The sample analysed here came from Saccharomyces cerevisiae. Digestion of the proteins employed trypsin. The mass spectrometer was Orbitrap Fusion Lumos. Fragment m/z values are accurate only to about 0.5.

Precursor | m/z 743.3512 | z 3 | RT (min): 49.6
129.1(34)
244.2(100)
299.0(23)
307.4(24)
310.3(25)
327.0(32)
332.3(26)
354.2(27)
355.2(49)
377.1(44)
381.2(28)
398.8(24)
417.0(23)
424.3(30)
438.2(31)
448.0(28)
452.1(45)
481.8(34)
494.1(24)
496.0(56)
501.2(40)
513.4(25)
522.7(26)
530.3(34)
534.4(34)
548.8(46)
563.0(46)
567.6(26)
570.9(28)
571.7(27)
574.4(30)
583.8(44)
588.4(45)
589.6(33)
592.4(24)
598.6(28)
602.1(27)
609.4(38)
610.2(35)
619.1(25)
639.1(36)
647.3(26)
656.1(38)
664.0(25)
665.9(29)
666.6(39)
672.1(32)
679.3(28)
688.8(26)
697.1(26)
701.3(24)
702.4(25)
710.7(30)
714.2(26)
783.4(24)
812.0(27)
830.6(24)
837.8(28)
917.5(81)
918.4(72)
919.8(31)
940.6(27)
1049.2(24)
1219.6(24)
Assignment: KRSNPTS(ph)ASSSQSELSEQPK [low] / KRS(ph)NPTSASSSQSELSEQPK [very low] / KRSNPT(ph)SASSSQSELSEQPK [very low]
The doubt is over which residue is modified.
Protein: 6-phosphofructo-2-kinase 1 (PFK26, P40433)
Position in protein: 665-684
Precursor neutral mass: 2227.032 Da
Peak identities (top candidate): 129.1 [y1-H2O]; 244.2 [y2]; 354.2 [b3-H2O or y3-H2O]; 355.2 [b3-NH3 or y3-NH3]; 377.1 [b7-H3PO4^2]; 438.2 [b12^3]; 501.2 [y4]; 548.8 [b10^2]; 588.4 [y5]; 592.4 [b11^2]; 610.2 [y11^2]; 647.3 [b12-H2O^2]; 656.1 [b12^2]; 701.3 [y6]; 710.7 [prec-H3PO4^3]; 812.0 [b15-H2O^2]; 830.6 [y7]; 917.5 [y8]; 1219.6 [y11]